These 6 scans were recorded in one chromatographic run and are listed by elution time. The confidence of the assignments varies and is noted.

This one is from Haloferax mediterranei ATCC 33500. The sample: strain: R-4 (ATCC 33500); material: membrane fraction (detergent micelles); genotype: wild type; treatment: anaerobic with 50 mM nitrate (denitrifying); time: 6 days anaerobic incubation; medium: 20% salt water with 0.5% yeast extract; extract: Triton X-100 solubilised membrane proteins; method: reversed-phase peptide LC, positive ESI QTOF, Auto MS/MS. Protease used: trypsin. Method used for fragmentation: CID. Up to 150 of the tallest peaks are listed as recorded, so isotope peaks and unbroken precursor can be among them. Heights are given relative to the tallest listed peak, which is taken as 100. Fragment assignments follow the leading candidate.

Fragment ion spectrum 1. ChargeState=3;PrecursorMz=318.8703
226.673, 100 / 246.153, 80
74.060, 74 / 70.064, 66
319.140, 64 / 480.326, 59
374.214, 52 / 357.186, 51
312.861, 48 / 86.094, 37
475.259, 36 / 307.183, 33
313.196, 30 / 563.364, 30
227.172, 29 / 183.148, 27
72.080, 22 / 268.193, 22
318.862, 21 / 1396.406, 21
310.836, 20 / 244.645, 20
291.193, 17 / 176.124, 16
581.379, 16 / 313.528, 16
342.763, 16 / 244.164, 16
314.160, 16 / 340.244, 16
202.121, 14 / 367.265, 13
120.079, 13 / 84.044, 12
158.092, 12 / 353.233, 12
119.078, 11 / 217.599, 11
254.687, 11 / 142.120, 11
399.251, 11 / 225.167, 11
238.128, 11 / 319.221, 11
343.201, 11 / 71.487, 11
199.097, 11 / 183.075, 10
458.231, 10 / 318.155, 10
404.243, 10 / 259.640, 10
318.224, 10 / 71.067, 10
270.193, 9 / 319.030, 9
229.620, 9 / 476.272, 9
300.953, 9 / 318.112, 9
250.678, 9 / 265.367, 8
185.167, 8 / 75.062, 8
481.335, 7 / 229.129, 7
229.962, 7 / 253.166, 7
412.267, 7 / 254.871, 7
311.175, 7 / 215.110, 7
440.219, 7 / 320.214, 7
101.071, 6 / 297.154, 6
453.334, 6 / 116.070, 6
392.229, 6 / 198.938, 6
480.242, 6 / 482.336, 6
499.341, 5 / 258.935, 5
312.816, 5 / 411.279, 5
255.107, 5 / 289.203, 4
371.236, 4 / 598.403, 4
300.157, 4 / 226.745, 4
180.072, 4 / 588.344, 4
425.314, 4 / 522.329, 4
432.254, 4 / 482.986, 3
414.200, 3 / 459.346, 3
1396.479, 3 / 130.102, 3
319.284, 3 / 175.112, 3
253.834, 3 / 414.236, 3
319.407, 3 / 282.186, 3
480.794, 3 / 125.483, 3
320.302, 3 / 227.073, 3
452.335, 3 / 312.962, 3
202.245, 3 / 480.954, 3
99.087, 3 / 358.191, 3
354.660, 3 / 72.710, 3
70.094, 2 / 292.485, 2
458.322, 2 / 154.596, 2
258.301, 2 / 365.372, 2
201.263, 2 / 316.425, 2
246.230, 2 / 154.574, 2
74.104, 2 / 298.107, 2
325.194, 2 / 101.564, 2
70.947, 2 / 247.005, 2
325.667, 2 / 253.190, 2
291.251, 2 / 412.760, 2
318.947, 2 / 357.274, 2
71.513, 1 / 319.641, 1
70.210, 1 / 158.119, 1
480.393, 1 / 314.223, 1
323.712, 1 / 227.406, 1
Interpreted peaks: 246.15: y2; 74.06: immonium T; 70.06: immonium P; 480.33: b4; 374.21: y3; 357.19: y3-NH3; 312.86: precursor-H2O³⁺; 86.09: immonium L/I; 475.26: y4; 313.20: precursor-H2O³⁺+i; 563.36: b5-H2O; 318.86: precursor³⁺; 291.19: b5²⁺; 581.38: b5; 313.53: precursor-H2O³⁺+2i; 84.04: immonium Q-NH3; 158.09: y1-NH3; 343.20: y6²⁺; 458.23: y4-NH3; 270.19: b2; 229.62: y4-NH3²⁺; 75.06: immonium T+i; 229.13: y2-NH3; 253.17: b2-NH3; 101.07: immonium Q; 588.34: y5; 414.24: internal-LTQA; 282.19: b5-H2O²⁺; 452.34: a4; 358.19: y3-NH3+i
Call: LRPLTQAR
Confidence: highly likely
Competing matches: none
Mods: none

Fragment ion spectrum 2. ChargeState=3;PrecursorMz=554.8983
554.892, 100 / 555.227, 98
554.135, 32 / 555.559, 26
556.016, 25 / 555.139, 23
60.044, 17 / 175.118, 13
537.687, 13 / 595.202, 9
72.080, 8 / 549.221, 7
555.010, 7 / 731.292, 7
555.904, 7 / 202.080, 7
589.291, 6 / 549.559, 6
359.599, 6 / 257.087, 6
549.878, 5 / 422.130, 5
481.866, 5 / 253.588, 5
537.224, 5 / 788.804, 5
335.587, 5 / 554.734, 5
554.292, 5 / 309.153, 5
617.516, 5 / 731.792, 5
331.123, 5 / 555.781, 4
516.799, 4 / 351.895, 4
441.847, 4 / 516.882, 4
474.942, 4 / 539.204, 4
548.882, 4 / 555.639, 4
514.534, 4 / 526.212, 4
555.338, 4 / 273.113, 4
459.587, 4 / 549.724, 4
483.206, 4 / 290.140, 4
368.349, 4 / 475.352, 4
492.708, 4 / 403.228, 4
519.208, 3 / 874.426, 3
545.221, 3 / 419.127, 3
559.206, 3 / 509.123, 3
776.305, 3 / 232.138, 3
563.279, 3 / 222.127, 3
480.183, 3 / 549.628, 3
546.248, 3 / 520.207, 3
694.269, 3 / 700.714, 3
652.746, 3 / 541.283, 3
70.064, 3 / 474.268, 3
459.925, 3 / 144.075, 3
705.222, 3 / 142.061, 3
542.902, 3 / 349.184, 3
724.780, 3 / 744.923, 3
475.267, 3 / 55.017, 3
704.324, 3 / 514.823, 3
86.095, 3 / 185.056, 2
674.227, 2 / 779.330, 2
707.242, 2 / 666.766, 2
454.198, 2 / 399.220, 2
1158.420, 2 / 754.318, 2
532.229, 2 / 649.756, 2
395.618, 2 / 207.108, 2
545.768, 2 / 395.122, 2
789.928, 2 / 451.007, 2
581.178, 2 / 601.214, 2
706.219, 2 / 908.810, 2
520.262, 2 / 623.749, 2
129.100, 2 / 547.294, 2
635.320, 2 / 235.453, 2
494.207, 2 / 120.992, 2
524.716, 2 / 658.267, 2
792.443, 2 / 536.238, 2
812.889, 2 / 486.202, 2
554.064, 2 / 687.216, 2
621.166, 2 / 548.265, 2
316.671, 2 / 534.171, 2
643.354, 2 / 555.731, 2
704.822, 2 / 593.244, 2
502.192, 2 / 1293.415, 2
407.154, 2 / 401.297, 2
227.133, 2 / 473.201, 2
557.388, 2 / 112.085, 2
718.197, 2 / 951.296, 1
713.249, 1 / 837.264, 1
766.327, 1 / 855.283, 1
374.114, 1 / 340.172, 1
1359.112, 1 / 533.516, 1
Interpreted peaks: 554.89: precursor³⁺; 555.23: precursor³⁺+i; 555.56: precursor³⁺+2i; 60.04: a1; 175.12: y1; 72.08: immonium V; 549.22: precursor-NH3³⁺; 731.29: y13²⁺; 202.08: b2; 589.29: y5; 549.56: precursor-NH3³⁺+i; 731.79: y13²⁺+i; 331.12: b3; 548.88: precursor-H2O³⁺; 273.11: y2-NH3; 290.14: y2; 403.23: y3; 874.43: y8; 474.27: y4; 704.32: y6; 86.10: immonium L/I; 185.06: b2-NH3; 666.77: y12²⁺; 658.27: y12-NH3²⁺; 112.09: immonium R-NH3; 718.20: b6
Call: SNESFDAAVDDAIDR + a potassium ion in place of a proton (+37.956 Da) (site open)
Confidence: highly likely
Competing matches: none

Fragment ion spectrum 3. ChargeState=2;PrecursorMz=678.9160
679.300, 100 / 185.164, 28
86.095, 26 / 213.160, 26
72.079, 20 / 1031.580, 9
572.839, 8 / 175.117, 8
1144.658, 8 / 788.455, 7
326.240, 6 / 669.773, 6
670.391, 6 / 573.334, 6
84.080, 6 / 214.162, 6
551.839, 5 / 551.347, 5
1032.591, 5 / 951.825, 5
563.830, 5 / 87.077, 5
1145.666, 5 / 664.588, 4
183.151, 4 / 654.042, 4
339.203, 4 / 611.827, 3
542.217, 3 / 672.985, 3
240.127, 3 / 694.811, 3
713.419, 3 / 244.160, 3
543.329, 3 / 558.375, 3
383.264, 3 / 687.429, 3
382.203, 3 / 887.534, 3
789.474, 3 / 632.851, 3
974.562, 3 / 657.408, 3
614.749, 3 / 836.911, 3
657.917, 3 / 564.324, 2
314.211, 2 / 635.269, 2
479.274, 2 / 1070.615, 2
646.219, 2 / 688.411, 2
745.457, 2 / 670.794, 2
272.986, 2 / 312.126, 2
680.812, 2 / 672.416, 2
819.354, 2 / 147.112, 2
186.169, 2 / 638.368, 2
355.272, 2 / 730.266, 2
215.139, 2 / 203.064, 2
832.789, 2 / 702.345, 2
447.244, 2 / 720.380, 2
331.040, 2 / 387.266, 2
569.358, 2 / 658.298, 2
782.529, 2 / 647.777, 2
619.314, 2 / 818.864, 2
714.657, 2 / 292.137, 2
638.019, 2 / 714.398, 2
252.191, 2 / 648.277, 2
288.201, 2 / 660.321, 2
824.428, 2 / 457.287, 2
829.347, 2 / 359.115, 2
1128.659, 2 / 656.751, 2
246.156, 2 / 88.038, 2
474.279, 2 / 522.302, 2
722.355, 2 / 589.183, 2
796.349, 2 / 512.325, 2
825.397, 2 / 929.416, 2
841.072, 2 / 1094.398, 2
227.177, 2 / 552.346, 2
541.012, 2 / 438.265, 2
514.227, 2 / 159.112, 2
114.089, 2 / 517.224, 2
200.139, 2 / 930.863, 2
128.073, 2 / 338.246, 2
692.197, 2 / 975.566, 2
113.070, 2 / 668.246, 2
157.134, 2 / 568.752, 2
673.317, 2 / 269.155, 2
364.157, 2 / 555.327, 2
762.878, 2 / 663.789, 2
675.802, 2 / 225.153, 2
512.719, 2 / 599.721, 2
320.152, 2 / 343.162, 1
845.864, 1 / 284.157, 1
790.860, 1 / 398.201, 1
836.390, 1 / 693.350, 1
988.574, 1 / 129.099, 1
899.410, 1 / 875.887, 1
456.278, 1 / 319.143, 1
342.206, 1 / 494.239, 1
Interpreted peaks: 185.16: a2; 86.10: immonium L/I; 213.16: b2; 72.08: immonium V; 1031.58: y9; 572.84: y10²⁺; 175.12: y1; 1144.66: y10; 788.46: y6; 326.24: b3; 670.39: precursor-NH3²⁺; 214.16: b2+i; 551.35: b6-H2O; 1032.59: y9+i; 563.83: y10-H2O²⁺; 1145.67: y10+i; 558.38: y4; 383.26: b4; 887.53: y7; 974.56: y8; 564.32: y10-NH3²⁺; 479.27: y8-NH3²⁺; 186.17: a2+i; 387.27: y3; 569.36: b6; 288.20: y2; 552.35: b6-H2O+i; 975.57: y8+i
Call: VILGSVTEK(carb)VLR
Confidence: highly likely
Competing matches: none
Mods: carbamylation on K9

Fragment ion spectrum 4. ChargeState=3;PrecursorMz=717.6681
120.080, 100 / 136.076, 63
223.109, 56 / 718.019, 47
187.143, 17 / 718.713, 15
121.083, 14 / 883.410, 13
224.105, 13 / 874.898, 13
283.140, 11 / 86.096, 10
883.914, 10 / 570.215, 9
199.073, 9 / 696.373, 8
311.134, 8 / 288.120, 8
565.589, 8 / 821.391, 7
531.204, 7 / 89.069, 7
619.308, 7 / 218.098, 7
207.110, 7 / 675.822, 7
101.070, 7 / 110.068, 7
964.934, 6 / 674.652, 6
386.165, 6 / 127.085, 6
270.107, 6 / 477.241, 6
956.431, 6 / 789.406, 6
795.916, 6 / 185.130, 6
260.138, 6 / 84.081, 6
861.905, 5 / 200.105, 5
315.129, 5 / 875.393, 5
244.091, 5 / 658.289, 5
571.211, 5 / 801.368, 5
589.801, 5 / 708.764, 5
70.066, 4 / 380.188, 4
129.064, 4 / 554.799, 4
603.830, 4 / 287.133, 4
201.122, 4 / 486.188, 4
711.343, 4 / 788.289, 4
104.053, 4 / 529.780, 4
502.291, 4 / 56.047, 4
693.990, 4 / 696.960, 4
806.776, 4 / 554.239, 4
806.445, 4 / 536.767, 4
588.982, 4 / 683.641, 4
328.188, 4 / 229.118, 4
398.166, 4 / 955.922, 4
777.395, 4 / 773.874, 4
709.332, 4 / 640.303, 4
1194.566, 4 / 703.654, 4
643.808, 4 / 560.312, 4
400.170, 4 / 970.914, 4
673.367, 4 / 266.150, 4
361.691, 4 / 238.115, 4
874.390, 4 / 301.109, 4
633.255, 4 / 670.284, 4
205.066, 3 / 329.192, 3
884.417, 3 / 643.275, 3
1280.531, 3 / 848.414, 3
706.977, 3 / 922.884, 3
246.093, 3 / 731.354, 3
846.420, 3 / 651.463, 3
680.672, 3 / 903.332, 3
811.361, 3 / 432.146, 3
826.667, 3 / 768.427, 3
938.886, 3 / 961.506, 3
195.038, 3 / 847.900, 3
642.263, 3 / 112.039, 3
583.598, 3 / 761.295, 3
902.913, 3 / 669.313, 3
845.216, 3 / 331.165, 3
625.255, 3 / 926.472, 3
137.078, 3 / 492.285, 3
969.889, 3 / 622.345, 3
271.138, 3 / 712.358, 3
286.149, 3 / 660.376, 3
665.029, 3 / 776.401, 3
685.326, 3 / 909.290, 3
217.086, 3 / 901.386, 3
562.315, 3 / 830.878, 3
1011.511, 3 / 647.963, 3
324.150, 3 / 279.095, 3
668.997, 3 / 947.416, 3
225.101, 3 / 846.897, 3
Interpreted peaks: 120.08: immonium F; 136.08: immonium Y; 223.11: y2; 121.08: immonium F+i; 883.41: b17²⁺; 874.90: b17-NH3²⁺; 86.10: immonium L/I; 883.91: b17²⁺+i; 570.22: b6-H2O; 199.07: b2-H2O; 288.12: b3; 531.20: b5; 101.07: immonium Q; 110.07: immonium H; 964.93: b18²⁺; 674.65: y19³⁺; 386.17: y3; 270.11: b3-H2O; 477.24: internal-ELHP; 956.43: b18-NH3²⁺; 315.13: internal-AQD; 875.39: b17-NH3²⁺+i; 244.09: internal-QD; 70.07: immonium P; 129.06: internal-GA; 287.13: internal-SAQ; 201.12: internal-SI; 788.29: b8-H2O; 104.05: immonium M; 398.17: b4-H2O; 955.92: b18-H2O²⁺; 773.87: y14-NH3²⁺; 874.39: b17-H2O²⁺; 884.42: b17²⁺+2i; 1280.53: b12-H2O; 847.90: b16²⁺; 137.08: immonium Y+i; 901.39: b9-H2O
Call: ESAQDGMSIELHPGAK(carb)AYFG
Confidence: about even
Competing matches: none

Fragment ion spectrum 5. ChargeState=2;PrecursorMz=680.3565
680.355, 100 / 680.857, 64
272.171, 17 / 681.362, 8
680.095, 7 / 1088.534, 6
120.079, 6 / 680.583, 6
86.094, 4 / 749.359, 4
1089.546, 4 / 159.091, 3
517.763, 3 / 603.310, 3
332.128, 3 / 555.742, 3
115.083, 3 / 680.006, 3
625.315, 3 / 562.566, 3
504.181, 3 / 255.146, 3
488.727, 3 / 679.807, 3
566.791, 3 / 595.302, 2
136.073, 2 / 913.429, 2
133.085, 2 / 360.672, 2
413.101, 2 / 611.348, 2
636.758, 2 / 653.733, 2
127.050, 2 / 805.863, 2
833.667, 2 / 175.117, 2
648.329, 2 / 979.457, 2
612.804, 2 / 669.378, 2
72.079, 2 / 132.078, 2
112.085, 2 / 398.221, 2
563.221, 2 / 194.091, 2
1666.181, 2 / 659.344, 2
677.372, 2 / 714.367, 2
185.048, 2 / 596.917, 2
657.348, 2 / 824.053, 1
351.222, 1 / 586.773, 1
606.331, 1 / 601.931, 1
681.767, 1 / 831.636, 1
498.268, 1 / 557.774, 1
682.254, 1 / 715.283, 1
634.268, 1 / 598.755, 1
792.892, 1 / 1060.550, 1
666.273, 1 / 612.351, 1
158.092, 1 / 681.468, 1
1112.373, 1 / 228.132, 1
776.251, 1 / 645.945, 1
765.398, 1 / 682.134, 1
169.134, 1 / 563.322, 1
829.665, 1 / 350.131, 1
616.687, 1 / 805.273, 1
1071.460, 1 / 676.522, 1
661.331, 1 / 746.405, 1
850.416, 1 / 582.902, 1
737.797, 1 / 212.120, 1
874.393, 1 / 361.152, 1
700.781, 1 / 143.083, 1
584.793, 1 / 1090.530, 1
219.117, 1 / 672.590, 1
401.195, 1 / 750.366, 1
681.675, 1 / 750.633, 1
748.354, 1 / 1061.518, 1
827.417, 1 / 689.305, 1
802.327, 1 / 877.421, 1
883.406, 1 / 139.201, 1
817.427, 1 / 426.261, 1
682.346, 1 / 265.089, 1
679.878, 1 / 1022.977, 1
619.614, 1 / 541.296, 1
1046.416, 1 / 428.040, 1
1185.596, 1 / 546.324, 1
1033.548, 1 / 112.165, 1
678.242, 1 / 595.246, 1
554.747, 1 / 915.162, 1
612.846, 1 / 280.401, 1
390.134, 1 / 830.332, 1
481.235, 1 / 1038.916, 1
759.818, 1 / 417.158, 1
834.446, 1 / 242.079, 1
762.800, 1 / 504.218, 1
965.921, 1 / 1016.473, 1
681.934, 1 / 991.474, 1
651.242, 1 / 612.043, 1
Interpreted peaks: 680.36: precursor²⁺; 680.86: precursor²⁺+i; 272.17: y2; 681.36: precursor²⁺+2i; 1088.53: b10; 86.09: immonium L/I; 749.36: b7; 1089.55: b10+i; 159.09: immonium W; 255.15: y2-NH3; 566.79: y9²⁺; 595.30: y10²⁺; 611.35: y5; 175.12: y1; 72.08: immonium V; 112.09: immonium R-NH3; 498.27: y4; 612.35: y5+i; 158.09: y1-NH3; 228.13: b3; 750.37: b7+i; 748.35: y6; 1185.60: b11; 481.24: y4-NH3; 1016.47: y8-NH3
Call: LGGVVWDLPEPR and a sodium ion in place of a proton (+21.982 Da), position not fixed by the fragments
Confidence: highly likely
Competing matches: none

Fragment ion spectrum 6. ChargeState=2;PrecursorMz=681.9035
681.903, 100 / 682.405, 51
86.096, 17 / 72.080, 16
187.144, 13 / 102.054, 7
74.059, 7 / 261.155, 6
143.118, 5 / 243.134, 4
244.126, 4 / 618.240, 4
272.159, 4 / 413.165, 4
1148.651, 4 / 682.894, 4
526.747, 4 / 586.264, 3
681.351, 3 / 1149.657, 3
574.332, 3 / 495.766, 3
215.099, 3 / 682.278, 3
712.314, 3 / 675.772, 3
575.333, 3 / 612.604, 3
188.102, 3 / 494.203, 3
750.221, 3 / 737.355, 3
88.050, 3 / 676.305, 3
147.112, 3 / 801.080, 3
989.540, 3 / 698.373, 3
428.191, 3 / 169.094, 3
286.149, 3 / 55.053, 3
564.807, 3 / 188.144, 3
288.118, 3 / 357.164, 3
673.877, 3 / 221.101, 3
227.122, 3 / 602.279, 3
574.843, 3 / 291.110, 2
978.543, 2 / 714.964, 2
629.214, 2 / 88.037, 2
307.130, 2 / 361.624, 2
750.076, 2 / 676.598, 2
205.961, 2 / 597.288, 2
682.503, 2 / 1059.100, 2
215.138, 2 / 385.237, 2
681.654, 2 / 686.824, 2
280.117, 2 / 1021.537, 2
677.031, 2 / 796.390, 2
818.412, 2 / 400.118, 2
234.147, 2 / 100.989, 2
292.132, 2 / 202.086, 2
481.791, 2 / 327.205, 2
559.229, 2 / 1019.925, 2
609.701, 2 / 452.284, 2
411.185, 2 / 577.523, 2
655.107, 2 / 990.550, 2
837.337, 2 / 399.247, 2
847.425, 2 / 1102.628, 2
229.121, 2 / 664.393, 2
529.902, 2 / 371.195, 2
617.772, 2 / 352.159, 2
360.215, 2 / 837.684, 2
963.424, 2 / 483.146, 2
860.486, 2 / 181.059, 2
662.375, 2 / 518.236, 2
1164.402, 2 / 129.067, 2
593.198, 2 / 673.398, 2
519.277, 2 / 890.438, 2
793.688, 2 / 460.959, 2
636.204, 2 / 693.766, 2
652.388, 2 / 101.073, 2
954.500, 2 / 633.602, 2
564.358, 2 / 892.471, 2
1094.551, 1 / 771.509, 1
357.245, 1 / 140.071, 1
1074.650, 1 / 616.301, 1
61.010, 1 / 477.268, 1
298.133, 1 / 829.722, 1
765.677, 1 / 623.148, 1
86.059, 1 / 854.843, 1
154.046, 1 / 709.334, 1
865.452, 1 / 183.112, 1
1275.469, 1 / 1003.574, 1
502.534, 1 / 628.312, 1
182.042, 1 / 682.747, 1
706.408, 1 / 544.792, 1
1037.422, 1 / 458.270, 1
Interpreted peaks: no assignments
Call: unidentified